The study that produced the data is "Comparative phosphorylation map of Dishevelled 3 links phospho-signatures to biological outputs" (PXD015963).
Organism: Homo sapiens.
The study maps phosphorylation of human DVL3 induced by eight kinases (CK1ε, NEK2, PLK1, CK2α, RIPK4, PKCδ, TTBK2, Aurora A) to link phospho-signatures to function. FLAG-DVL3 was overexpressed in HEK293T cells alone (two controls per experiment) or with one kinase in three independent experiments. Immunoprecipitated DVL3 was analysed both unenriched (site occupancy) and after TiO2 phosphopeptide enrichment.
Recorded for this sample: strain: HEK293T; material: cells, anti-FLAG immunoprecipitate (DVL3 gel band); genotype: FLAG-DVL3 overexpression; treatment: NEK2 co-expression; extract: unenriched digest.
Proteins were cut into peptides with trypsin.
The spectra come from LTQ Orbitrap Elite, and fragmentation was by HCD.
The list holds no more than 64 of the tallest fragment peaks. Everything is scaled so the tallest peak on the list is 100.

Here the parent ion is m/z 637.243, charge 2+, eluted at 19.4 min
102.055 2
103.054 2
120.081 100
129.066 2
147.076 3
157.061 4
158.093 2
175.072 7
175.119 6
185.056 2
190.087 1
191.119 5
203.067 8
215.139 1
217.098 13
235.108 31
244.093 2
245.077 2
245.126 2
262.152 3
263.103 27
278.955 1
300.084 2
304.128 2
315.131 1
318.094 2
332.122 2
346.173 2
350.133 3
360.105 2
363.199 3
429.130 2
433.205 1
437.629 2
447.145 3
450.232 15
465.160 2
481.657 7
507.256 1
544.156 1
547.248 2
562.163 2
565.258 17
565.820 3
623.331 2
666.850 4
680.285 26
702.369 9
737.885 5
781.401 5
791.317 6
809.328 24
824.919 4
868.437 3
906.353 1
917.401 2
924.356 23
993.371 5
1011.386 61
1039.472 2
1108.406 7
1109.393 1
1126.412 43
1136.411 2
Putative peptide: FDSDEDDSTSR (prob. 99%)
Modifications: none; Calculated mass: 1272.4742 Da; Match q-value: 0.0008; Protein match: Segment polarity protein dishevelled homolog DVL-3 (DVL3, Q92997); Neutral mass: 1272.471 Da; Order not shown by the fragments: none
Marked peaks:
* 175.12 = y1
* 262.15 = y2
* 363.20 = y3
* 450.23 = y4
* 565.26 = y5
* 680.29 = y6
* 809.33 = y7
* 924.36 = y8
* 1011.39 = y9
* 1126.41 = y10
* 263.10 = b2
* 350.13 = b3
* 465.16 = b4
* 158.09 = y1-17
* 245.13 = y2-17
* 346.17 = y3-17
* 433.21 = y4-17
* 547.25 = y5-18
* 791.32 = y7-18
* 993.37 = y9-18
* 1108.41 = y10-18
* 1109.39 = y10-17
* 332.12 = b3-18
* 235.11 = a2
* 175.07 = internal DS-28
* 185.06 = internal DS-18
* 203.07 = internal DS
* 245.08 = internal DE
* 300.08 = internal DSD-18
* 318.09 = internal DSD
* 360.11 = internal DED
* 102.06 = imm E
* 120.08 = imm F